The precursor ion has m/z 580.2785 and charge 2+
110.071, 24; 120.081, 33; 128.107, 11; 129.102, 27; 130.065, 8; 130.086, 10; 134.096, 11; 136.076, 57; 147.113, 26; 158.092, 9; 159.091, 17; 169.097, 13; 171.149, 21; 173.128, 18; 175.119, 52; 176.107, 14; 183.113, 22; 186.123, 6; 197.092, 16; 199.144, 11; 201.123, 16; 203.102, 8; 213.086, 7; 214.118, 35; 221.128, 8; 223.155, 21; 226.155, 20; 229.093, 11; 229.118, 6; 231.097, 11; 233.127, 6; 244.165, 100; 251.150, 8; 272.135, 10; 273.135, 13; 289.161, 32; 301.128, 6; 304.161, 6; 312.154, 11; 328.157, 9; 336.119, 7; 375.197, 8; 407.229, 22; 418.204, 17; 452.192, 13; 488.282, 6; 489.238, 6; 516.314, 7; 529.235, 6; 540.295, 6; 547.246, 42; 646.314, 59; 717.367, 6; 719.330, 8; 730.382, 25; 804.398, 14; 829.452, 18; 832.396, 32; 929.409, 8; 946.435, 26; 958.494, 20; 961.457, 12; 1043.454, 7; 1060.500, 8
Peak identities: 175.12 is y(1) | 289.16 is y(2) | 418.20 is y(3) | 547.25 is y(4) | 646.31 is y(5) | 832.40 is y(6) | 946.44 is y(7) | 214.12 is b(2) | 328.16 is b(3) | 158.09 is y(1)-NH3 | 272.14 is y(2)-NH3 | 529.24 is y(4)-H2O | 929.41 is y(7)-NH3 | 1043.45 is y(8)-NH3 | 197.09 is b(2)-NH3 | 186.12 is a(2) | 159.09 is immonium W
Interpretation: VNNWVEENR
Certainty: 0.99
Modifications: none; Matched intensity: 34%; Order taken from the database: V1-N2

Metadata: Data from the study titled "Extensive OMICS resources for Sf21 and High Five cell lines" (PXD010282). Species listed for the study: Spodoptera frugiperda and Trichoplusia ni. Proteogenomic resource study building genome assemblies and gene predictions for the insect cell lines Sf21 (Spodoptera frugiperda) and High Five (Trichoplusia ni). Deep proteomes of each cell line were acquired to validate predicted genes; there is no experimental treatment. Conditions of this sample: strain: Sf21; material: cells; extract: tryptic peptides, high pH reversed-phase prefractionated; method: MaxQuant Andromeda peak list, HCD FTMS. Digestion was done with trypsin. Multiply charged fragments may be listed at their singly charged m/z, since the data were charge-deconvoluted.